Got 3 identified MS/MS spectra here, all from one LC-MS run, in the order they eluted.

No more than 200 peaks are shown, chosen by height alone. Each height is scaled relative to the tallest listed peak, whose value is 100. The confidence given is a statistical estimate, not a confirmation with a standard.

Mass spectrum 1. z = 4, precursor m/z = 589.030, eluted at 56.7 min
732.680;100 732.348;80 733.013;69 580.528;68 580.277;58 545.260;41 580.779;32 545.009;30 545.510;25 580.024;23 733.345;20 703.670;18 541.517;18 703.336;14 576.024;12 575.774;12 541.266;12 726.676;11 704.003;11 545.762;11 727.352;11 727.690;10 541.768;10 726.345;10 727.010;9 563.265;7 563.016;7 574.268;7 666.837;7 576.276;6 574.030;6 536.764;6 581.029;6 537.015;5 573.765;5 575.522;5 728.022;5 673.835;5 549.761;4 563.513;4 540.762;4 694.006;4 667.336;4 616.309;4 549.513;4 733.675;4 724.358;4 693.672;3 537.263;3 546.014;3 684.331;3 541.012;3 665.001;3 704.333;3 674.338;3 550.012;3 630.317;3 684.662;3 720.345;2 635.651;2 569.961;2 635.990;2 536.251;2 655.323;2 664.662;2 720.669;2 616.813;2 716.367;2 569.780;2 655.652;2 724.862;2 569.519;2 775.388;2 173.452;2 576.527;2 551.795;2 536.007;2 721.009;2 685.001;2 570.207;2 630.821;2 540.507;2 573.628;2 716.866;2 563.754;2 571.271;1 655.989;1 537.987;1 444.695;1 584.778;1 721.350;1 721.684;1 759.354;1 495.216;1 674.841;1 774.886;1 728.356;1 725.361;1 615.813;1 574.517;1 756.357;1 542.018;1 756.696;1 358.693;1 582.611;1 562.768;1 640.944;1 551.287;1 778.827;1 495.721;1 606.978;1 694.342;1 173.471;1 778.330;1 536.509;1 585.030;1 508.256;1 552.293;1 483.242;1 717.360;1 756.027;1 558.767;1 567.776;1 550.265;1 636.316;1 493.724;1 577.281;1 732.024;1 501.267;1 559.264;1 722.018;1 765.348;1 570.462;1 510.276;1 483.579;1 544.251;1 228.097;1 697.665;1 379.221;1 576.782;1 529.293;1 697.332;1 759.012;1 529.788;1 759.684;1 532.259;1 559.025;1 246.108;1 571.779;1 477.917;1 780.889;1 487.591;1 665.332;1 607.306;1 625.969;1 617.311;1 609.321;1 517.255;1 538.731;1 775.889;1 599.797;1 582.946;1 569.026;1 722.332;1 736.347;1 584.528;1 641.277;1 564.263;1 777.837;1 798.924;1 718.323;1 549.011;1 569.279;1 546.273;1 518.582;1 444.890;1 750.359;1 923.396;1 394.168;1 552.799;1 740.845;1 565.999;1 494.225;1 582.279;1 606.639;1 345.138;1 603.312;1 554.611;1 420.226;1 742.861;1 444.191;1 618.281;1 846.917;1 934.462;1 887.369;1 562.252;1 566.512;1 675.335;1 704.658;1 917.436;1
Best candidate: SASGSDRGSTTSSDLIDQEAGRR (99%)
Formula: C90H153N33O41
Calculated mass: 2352.0902 Da
Organism: Mus musculus
Interpreted peaks: y21³⁺ M+1 = 732.680, y21³⁺ = 732.348, y21³⁺ M+2 = 733.013, y21³⁺ M+3 = 733.345, y20³⁺ M+1 = 703.670, y20³⁺ = 703.336, y20³⁺ M+2 = 704.003, y12²⁺ = 673.835, y21⁴⁺ M+1 = 549.761, y21⁴⁺ = 549.513, y13²⁺ = 724.358, y19³⁺ = 684.331, y20³⁺ M+3 = 704.333, y12²⁺ M+1 = 674.338, y21⁴⁺ M+2 = 550.012, y11²⁺ = 630.317, y19³⁺ M+1 = 684.662, y18³⁺ = 655.323, y18³⁺ M+1 = 655.652, y13²⁺ M+1 = 724.862, y14²⁺ M+1 = 775.388, y19³⁺ M+2 = 685.001, y11²⁺ M+1 = 630.821, y18³⁺ M+2 = 655.989, b10-H2O²⁺ = 444.695, parent-NH3⁴⁺ = 584.778, b11-H2O²⁺ = 495.216, y12²⁺ M+2 = 674.841, y14²⁺ = 774.886, y13²⁺ M+2 = 725.361, y22³⁺ M+1 = 756.357, y22³⁺ M+2 = 756.696, y6²⁺ = 358.693, b11-H2O²⁺ M+1 = 495.721, parent-NH3⁴⁺ M+1 = 585.030, y13³⁺ = 483.242, y22³⁺ = 756.027, y21⁴⁺ M+3 = 550.265, y13³⁺ M+1 = 483.579, b3-H2O = 228.097, y9²⁺ = 529.293, b3 = 246.108, b12-H2O²⁺ = 538.731, y14²⁺ M+2 = 775.889, parent-H2O⁴⁺ = 584.528, b9-H2O²⁺ = 394.168, y16²⁺ = 846.917

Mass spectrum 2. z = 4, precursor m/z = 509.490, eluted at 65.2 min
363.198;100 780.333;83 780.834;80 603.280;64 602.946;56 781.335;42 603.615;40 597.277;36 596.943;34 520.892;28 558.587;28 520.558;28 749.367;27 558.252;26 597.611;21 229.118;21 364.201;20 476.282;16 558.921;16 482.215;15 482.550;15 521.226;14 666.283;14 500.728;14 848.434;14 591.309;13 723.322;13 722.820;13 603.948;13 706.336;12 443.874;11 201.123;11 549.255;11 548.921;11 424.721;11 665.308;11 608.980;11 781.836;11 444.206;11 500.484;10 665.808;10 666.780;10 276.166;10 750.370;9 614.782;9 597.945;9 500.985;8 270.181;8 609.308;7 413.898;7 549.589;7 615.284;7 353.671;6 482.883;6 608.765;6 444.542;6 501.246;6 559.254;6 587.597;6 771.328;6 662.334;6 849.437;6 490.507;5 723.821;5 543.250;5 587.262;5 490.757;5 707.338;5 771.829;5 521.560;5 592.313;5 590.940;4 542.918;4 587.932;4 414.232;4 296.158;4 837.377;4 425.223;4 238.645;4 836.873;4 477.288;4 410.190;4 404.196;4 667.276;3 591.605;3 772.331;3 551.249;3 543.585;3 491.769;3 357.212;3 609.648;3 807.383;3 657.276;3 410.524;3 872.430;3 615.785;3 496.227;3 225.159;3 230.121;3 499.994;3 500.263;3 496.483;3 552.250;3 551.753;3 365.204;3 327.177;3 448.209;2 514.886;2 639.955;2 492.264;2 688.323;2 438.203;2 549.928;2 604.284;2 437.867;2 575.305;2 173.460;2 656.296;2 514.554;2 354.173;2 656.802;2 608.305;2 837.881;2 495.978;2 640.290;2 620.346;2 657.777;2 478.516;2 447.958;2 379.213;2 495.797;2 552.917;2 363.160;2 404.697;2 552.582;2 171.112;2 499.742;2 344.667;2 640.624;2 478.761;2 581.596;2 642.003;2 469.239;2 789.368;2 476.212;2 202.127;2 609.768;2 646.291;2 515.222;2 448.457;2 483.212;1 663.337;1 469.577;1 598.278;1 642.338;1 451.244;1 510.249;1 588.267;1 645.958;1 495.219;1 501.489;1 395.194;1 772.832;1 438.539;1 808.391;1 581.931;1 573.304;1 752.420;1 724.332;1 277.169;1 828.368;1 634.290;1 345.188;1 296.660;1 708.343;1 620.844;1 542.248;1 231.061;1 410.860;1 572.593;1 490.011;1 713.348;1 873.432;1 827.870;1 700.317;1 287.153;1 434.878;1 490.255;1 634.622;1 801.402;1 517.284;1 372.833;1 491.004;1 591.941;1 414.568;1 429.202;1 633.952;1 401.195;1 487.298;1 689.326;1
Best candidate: VEPPHSSHEDLTDDLSTR (99%)
Formula: C84H131N25O34
Calculated mass: 2033.9290 Da
Organism: Mus musculus
Interpreted peaks: y3 = 363.198, b14²⁺ = 780.333, b14²⁺ M+1 = 780.834, y16³⁺ M+1 = 603.280, y16³⁺ = 602.946, b14²⁺ M+2 = 781.335, y16³⁺ M+2 = 603.615, b14³⁺ M+1 = 520.892, b14³⁺ = 520.558, b2 = 229.118, y3 M+1 = 364.201, y4 = 476.282, b13³⁺ = 482.215, b13³⁺ M+1 = 482.550, b14³⁺ M+2 = 521.226, b9²⁺ = 500.728, y5 = 591.309, b13²⁺ M+1 = 723.322, b13²⁺ = 722.820, y16³⁺ M+3 = 603.948, y6 = 706.336, b12³⁺ = 443.874, a2 = 201.123, b12²⁺ = 665.308, b14²⁺ M+3 = 781.836, b12³⁺ M+1 = 444.206, b12²⁺ M+1 = 665.808, y2 = 276.166, b11²⁺ = 614.782, b11²⁺ M+1 = 615.284, y6²⁺ = 353.671, b13³⁺ M+2 = 482.883, b12³⁺ M+2 = 444.542, b16³⁺ M+1 = 587.597, b14-H2O²⁺ = 771.328, b13²⁺ M+2 = 723.821, b16³⁺ = 587.262, y6 M+1 = 707.338, b14-H2O²⁺ M+1 = 771.829, b14³⁺ M+3 = 521.560, y5 M+1 = 592.313, b16³⁺ M+2 = 587.932, y5²⁺ = 296.158, b15²⁺ M+1 = 837.377, y4²⁺ = 238.645, b15²⁺ = 836.873, y4 M+1 = 477.288, b11³⁺ = 410.190, y7²⁺ = 404.196, b14-H2O²⁺ M+2 = 772.331, y7 = 807.383, b11³⁺ M+1 = 410.524, b11²⁺ M+2 = 615.785, b2 M+1 = 230.121, y3 M+2 = 365.204, y6-H2O = 688.323, b12-H2O²⁺ = 656.296, y6²⁺ M+1 = 354.173, b12-H2O²⁺ M+1 = 656.802, b15²⁺ M+2 = 837.881, y7²⁺ M+1 = 404.697, y6-H2O²⁺ = 344.667, y7-H2O = 789.368, a2 M+1 = 202.127, y17³⁺ M+1 = 646.291, b16³⁺ M+3 = 588.267, y17³⁺ = 645.958, internal-HEDL = 495.219, y7-H2O²⁺ = 395.194, b14-H2O²⁺ M+3 = 772.832, y7 M+1 = 808.391, y5-H2O = 573.304, y2 M+1 = 277.169, b15-H2O²⁺ M+1 = 828.368, y3-H2O = 345.188, y5²⁺ M+1 = 296.660, y6 M+2 = 708.343, internal-DD = 231.061, b11³⁺ M+2 = 410.860, b15-H2O²⁺ = 827.870, y5-H2O²⁺ = 287.153, y6-H2O M+1 = 689.326

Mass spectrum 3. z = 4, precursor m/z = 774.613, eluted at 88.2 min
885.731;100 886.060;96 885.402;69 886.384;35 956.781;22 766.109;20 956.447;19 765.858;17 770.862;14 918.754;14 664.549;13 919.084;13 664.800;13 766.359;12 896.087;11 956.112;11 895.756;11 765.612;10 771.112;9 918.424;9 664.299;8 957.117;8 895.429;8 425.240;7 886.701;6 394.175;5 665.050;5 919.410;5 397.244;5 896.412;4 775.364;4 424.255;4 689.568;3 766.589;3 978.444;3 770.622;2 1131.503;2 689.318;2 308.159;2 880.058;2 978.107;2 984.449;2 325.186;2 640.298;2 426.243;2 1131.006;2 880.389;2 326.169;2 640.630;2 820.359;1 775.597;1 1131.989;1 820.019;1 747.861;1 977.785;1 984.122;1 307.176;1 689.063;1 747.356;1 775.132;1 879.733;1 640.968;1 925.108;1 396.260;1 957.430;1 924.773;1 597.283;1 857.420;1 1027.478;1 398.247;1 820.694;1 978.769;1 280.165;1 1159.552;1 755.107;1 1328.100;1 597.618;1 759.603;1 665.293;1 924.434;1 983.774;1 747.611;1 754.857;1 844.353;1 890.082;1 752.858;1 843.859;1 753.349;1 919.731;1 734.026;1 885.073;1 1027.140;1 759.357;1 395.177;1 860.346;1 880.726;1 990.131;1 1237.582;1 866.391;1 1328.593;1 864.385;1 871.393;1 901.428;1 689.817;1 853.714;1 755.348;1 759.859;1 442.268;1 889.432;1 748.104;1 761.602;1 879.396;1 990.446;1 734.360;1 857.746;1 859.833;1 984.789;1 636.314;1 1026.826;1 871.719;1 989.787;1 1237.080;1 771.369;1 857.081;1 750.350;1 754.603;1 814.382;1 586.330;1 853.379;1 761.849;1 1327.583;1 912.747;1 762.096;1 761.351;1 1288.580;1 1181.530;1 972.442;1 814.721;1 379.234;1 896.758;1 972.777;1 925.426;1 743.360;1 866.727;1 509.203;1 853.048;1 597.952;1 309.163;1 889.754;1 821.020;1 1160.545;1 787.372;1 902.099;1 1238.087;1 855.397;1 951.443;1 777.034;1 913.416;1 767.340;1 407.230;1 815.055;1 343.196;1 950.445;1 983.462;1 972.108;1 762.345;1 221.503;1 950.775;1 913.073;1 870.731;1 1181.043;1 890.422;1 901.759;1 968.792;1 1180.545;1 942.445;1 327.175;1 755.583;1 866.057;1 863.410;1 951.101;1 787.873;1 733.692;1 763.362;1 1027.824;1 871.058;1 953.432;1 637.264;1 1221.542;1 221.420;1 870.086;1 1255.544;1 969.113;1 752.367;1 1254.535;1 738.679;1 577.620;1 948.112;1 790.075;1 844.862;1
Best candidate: QTIVPVC[Carbamidomethyl]SYEERERPNC[Carbamidomethyl]LNLQDSC[Carbamidomethyl]K (90%)
Formula: C127H207N39O45S3
Calculated mass: 3094.4270 Da
Organism: Mus musculus
Interpreted peaks: y21³⁺ M+1 = 885.731, y21³⁺ M+2 = 886.060, y21³⁺ = 885.402, y23³⁺ M+2 = 956.781, y23³⁺ M+1 = 956.447, y22³⁺ M+1 = 918.754, y22³⁺ M+2 = 919.084, y23³⁺ = 956.112, y22³⁺ = 918.424, y23³⁺ M+3 = 957.117, y14²⁺ = 895.429, b4-NH3 = 425.240, y3 = 394.175, y22³⁺ M+3 = 919.410, b4-H2O = 424.255, y22⁴⁺ M+2 = 689.568, y22⁴⁺ M+1 = 689.318, b3-H2O = 325.186, y15³⁺ = 640.298, b4-NH3 M+1 = 426.243, b3-NH3 = 326.169, y15³⁺ M+1 = 640.630, y19³⁺ M+1 = 820.359, y19³⁺ = 820.019, y22⁴⁺ = 689.063, y15³⁺ M+2 = 640.968, y14³⁺ = 597.283, y19³⁺ M+2 = 820.694, b10-H2O = 1159.552, y14³⁺ M+1 = 597.618, b24³⁺ = 983.774, y12²⁺ = 752.858, y3 M+1 = 395.177, y7 = 864.385, b22³⁺ = 901.428, y22⁴⁺ M+3 = 689.817, y20³⁺ M+2 = 853.714, b4 = 442.268, y24³⁺ = 989.787, y6 = 750.350, y20³⁺ M+1 = 853.379, y21²⁺ = 1327.583, b11-H2O = 1288.580, y4 = 509.203, y20³⁺ = 853.048, y14³⁺ M+2 = 597.952, b10-H2O M+1 = 1160.545, b13-H2O²⁺ = 787.372, b22³⁺ M+2 = 902.099, b3 = 343.196, b22³⁺ M+1 = 901.759, b3-NH3 M+1 = 327.175, b13-H2O²⁺ M+1 = 787.873, y5 = 637.264

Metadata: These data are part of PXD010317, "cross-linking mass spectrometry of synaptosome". Species sampled: Mus musculus. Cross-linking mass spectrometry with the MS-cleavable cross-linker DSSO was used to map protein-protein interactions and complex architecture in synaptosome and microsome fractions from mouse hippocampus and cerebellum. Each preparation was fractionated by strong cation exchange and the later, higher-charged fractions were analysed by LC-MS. Recorded for this sample: run type: fraction series; strain: C57BL/6; material: hippocampus; extract: synaptosome fraction; treatment: DSSO cross-linking; fraction: SCX fraction 17. The protein sample was treated with trypsin for digestion. Fragmentation was carried out by CID, with LTQ Orbitrap Elite as the instrument.